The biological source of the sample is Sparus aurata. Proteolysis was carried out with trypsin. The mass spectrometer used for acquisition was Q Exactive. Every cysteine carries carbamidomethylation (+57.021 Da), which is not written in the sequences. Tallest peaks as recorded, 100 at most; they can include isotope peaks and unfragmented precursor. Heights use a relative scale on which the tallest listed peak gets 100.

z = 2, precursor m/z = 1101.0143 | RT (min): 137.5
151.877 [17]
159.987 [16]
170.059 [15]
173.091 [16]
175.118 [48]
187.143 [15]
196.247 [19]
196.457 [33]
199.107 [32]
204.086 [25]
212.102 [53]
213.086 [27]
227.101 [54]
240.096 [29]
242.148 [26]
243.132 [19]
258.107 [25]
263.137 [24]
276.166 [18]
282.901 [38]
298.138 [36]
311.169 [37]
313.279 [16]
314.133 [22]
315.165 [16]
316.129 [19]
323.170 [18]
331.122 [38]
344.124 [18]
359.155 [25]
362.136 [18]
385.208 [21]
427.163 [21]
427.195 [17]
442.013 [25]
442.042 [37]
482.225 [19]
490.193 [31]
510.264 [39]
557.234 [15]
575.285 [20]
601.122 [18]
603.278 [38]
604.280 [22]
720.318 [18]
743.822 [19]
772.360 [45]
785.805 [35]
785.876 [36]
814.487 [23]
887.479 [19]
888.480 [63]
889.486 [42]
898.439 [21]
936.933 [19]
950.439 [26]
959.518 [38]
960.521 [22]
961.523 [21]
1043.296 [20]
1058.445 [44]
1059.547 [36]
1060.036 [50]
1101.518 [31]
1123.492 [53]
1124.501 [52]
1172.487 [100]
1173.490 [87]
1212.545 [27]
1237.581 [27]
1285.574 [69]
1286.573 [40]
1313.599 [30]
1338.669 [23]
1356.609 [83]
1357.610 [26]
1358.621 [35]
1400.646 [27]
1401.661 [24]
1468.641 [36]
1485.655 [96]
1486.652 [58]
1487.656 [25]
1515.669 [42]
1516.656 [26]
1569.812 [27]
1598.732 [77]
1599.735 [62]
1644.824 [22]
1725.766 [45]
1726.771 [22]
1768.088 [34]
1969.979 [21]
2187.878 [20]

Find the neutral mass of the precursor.
Subtract 1.00728 from the m/z and multiply the result by 2: 2200.014 Da.

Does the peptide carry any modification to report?
No, none to report.

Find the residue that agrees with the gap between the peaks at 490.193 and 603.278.
The gap is 113.085, which matches leucine or isoleucine (L/I), residue mass 113.084.

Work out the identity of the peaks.
175.118 y1 +R
276.166 y2 +T
510.264 y4 +AY
772.360 y6 +FD
1058.445 y9 +NGD
1172.487 y10 +N
1285.574 y11 +I
1356.609 y12 +A
1485.655 y13 +E
1598.732 y14 +I
362.136 b3 +MTE
490.193 b4 +Q
603.278 b5 +L
344.124 b3-H2O
575.285 a5
359.155 int(TEQ)
604.280 b5+i
1173.490 y10+i
1286.573 y11+i
1357.610 y12+i
1358.621 y12+2i
1486.652 y13+i
1487.656 y13+2i
1599.735 y14+i

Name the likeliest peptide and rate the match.
MTEQLIEAINNGDFDAYTR, very strong, 99%